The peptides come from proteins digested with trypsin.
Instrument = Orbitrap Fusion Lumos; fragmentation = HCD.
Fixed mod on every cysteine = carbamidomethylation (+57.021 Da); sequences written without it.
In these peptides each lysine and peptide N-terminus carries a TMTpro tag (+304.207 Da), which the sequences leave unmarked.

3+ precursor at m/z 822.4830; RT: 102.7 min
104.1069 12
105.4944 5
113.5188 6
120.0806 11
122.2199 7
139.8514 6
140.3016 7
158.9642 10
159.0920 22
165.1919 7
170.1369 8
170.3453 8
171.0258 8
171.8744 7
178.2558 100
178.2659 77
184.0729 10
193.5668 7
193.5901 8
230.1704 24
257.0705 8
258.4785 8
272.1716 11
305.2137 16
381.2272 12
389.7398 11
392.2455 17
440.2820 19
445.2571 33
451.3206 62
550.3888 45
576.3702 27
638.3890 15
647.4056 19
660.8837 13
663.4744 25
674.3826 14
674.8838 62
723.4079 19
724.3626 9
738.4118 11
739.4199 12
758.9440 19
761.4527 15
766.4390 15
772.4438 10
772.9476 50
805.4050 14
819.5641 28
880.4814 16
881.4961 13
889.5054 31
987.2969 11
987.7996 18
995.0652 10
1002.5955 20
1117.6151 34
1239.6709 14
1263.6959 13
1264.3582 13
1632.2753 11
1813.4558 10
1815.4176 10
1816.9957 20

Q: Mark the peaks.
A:
  451.3206 y1
  550.3888 y2
  1117.6151 b8
  889.5054 b6
  819.5641 y5
  576.3702 b3
  663.4744 y3
  159.0920 imm. W
  1002.5955 b7
  647.4056 b4
  392.2455 b1
  305.2137 cleaved tag
  761.4527 b5

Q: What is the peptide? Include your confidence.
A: SALANQIDWTEIGVIVK
Posterior probability: 99%
Close rivals: -

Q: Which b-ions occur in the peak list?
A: b1, b3, b4, b5, b6, b7 and b8.

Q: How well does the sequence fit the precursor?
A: Taking 822.4802 as the calculated m/z, the error equals +3.5 ppm.

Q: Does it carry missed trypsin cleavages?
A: No site was missed.

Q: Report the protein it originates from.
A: Ribosome quality control complex subunit NEMF (Nemf, Q8CCP0), residues 367 to 383.